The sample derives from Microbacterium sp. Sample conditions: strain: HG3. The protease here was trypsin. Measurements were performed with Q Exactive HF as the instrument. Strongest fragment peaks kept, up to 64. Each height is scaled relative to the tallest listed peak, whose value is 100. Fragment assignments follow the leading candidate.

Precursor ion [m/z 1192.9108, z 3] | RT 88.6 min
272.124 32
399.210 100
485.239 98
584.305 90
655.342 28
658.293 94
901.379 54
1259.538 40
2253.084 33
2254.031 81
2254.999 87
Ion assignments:
399.210 → y3
658.293 → y6
901.379 → y9
272.124 → b3
485.239 → b6
584.305 → b7
655.342 → b8
Putative IDs:
1. AEAAAAVAGASVGAQVPAAETAAAQALLEDGADGSDHRS (60%)
2. none of these (40%)
Neutral mass: 3575.711 Da